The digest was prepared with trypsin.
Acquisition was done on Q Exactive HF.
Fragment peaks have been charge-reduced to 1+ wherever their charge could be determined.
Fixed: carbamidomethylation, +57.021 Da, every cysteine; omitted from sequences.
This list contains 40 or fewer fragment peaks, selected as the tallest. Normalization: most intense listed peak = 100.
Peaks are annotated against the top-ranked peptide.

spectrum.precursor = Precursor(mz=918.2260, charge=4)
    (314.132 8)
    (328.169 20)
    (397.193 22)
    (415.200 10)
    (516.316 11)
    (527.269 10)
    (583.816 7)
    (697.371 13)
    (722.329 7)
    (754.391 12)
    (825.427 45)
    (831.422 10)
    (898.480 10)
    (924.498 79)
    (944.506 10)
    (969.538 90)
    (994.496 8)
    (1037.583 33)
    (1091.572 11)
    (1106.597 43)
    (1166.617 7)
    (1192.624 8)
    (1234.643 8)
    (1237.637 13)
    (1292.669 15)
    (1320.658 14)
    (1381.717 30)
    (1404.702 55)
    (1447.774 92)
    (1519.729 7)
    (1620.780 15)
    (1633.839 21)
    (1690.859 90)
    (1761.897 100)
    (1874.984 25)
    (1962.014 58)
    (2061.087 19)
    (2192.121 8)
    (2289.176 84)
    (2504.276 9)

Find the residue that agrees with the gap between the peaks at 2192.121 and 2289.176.
Observed difference: 97.055. Matching residue: proline (P). Residue mass: 97.053.

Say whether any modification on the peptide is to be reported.
No, there is none to report.

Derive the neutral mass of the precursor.
Neutral mass = 4 × (m/z − 1.00728) = 3668.875 Da.

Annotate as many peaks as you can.
* 1761.897 = y16
* 1447.774 = y12
* 1690.859 = y15
* 969.538 = y8
* 2289.176 = y21
* 924.498 = b10
* 1962.014 = y18
* 825.427 = b9
* 1106.597 = y9
* 1037.583 = b11
* 1381.717 = b15
* 1874.984 = y17
* 1633.839 = y14
* 328.169 = b3
* 2061.087 = y19
* 1292.669 = b14-H2O
* 697.371 = b7
* 1237.637 = y10
* 754.391 = b8
* 516.316 = y4
* 415.200 = internal PMVS
* 527.269 = b5
* 2504.276 = y24
* 2192.121 = y20
* 1166.617 = b12

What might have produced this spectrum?
MPVAQAVGAVLESGAPMVSIAGGEPLMHPQIDEIVR (confidence 0.99)

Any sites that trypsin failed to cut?
No, none.